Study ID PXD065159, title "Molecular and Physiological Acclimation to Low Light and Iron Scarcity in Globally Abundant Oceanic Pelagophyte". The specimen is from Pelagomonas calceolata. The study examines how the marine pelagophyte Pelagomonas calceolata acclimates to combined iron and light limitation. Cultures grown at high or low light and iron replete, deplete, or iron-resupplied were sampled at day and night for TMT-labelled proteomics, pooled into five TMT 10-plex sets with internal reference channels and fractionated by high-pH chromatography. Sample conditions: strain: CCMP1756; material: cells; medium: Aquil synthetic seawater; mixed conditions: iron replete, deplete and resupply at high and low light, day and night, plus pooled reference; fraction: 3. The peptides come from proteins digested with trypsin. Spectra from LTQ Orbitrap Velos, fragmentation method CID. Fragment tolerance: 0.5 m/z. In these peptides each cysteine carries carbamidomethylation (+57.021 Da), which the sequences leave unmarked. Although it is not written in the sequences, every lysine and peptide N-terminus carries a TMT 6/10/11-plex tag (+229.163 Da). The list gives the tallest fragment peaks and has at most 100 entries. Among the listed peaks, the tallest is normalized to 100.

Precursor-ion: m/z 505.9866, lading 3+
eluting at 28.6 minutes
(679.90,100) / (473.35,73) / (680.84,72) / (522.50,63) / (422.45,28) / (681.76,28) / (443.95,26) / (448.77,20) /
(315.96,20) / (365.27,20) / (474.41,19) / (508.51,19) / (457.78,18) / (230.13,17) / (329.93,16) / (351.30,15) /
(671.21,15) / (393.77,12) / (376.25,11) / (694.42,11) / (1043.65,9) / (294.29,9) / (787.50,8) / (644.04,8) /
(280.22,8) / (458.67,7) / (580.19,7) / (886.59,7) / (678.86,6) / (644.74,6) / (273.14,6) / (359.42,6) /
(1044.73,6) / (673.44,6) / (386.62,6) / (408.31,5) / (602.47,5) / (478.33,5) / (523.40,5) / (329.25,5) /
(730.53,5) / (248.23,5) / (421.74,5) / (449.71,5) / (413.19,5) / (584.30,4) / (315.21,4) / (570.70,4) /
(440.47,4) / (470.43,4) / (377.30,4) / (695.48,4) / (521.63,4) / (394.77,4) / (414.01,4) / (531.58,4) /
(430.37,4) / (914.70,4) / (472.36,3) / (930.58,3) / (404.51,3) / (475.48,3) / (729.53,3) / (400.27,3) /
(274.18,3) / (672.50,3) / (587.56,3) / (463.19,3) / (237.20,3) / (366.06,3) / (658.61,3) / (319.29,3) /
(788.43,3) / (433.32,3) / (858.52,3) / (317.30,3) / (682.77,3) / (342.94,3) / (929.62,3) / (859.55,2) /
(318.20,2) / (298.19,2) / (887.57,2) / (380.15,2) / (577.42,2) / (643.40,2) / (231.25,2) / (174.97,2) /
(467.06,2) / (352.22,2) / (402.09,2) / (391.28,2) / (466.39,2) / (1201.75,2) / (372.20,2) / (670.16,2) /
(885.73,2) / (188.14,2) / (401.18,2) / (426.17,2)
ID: KAAGGAEPK - 99%
Precursor mass error: -0.6 ppm; From protein: Bromo domain-containing protein (PECAL_1P34980, A0A8J2WSU6); Protein positions: 199-207; Protein's organism: Pelagomonas calceolata; Neutral mass: 1514.938 Da; Order not shown by the fragments: none
Fragment annotation:
294.29 b1(2+)
329.93 b2(2+)
365.27 b3(2+)
376.25 y1
377.30 y1 M+1
393.77 b4(2+)
422.45 b5(2+)
448.77 b6-18(2+)
457.78 b6(2+)
473.35 y2
474.41 y2 M+1
522.50 b7(2+)
587.56 b1
602.47 y3
658.61 b2
673.44 y4
729.53 b3
730.53 y5
787.50 y6
788.43 y6 M+1
858.52 y7
914.70 b6
929.62 y8
1043.65 b7
1044.73 b7 M+1